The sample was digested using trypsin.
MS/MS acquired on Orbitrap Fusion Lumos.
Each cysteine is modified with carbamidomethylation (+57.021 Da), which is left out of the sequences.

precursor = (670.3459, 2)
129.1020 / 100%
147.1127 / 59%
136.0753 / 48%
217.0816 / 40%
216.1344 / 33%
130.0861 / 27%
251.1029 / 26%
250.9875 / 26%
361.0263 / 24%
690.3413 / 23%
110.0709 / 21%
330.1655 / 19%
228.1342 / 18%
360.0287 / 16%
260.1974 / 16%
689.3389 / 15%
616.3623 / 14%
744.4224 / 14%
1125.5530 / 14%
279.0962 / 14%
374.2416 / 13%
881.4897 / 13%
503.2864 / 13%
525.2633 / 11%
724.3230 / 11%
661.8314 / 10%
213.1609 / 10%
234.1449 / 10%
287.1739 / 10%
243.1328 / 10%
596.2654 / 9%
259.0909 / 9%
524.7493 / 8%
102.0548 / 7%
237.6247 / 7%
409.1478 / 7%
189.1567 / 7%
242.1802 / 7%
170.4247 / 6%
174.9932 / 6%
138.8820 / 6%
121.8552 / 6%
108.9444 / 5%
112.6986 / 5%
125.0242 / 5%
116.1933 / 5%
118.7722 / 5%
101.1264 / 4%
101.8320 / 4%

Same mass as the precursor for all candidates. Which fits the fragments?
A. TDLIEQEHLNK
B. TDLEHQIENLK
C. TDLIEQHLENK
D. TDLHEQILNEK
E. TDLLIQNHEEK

B, namely TDLEHQIENLK. How many b and y ions does each candidate match? 4 for A, 11 for B, 4 for C, 8 for D and 3 for E.

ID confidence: high
Fragment matches: y1-H2O (129.10); y1 (147.11); b2 (217.08); y1-NH3 (130.09); imm. H (110.07); b3 (330.17); y2 (260.20); y5 (616.36); y6 (744.42); y3 (374.24); y7 (881.49); y4 (503.29); b6 (724.32); p-NH3²⁺ (661.83); b5 (596.27); imm. E (102.05)